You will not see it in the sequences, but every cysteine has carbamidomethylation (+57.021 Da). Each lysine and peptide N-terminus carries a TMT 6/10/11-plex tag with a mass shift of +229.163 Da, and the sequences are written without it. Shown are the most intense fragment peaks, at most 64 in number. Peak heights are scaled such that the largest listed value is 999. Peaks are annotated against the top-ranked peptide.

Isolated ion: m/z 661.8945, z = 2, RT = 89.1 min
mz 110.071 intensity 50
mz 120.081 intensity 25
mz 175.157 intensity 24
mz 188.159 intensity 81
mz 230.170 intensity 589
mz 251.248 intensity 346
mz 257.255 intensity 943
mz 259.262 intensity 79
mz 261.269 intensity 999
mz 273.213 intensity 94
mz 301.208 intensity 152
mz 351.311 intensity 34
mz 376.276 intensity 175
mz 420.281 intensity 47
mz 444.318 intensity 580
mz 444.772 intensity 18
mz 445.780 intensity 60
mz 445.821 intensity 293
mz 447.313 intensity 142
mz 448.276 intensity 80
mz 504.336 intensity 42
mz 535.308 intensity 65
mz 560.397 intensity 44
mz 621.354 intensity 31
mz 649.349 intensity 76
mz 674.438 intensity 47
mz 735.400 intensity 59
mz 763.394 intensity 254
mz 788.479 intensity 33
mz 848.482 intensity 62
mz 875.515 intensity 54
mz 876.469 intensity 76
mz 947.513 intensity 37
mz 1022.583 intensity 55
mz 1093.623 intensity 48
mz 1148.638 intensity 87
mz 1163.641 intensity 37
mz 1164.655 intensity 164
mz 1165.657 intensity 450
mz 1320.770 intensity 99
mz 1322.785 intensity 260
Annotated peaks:
ion	m/z
y1 +K	376.276
y2 +A	447.313
y3 +I	560.397
y4 +N	674.438
y5 +N	788.479
y6 +S	875.515
y7 +F	1022.583
b1 +A	301.208
b2 +F	448.276
b3 +S	535.308
b4 +N	649.349
b5 +N	763.394
b6 +I	876.469
b7 +A	947.513
a1	273.213
a2	420.281
a4	621.354
a5	735.400
a6	848.482
parent	1322.785
imm. F	120.081
intact tag	230.170
Suggested sequence: AFSNNIAK (0.99)
Mods: only the fixed ones; Monoisotopic mass: 1321.7760 Da; Share of listed intensity explained: 36%; Backbone bonds with an ion: 7 of 7; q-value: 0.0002; From protein: Dynamin N-terminal domain-containing protein (MGAL_10B027305, A0A8B6GP53); Protein positions: 213-220; Taxon: Mytilus galloprovincialis; Measured neutral mass: 1321.774 Da; Order taken from the database: none

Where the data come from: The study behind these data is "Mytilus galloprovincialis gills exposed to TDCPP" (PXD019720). Species: Mytilus galloprovincialis. Recorded for this sample: run type: fraction series; material: gills; mixed conditions: control, solvent control (acetone) and TDCPP 10 µg/L at 7 and 28 days; extract: high pH reversed-phase peptide fraction; fraction: fraction 7. Cleaved with trypsin. The mass spectrometer used for acquisition was LTQ Orbitrap Elite.